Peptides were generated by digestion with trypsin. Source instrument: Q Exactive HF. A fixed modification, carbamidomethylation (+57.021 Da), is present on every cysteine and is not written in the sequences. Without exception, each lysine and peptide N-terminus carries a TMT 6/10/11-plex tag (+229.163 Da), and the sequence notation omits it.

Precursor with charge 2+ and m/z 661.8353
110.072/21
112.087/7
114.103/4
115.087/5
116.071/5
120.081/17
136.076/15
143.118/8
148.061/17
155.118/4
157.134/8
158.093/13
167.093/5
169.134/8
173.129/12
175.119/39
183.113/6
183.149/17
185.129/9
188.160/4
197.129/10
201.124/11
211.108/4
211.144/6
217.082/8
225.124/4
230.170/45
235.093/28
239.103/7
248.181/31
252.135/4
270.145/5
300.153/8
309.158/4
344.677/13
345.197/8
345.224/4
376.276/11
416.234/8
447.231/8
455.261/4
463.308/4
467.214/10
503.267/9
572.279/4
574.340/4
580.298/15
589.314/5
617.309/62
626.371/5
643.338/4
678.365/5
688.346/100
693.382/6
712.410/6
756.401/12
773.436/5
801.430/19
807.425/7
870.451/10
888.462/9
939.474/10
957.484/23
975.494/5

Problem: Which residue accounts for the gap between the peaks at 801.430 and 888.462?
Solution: The gap comes to 87.032. The residue that fits is serine (S), residue mass 87.032.

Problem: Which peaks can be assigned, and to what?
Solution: {"148.061": "y_1", "235.093": "y_2", "345.197": "b_1", "416.234": "b_2", "503.267": "b_3", "617.309": "b_4", "688.346": "b_5", "801.430": "b_6", "888.462": "b_7", "975.494": "b_8", "217.082": "y_2-H2O", "870.451": "b_7-H2O", "957.484": "b_8-H2O", "589.314": "a_4", "773.436": "a_6", "230.170": "tag ion"}

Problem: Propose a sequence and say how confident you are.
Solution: DASNALSSISE
Match probability: 99%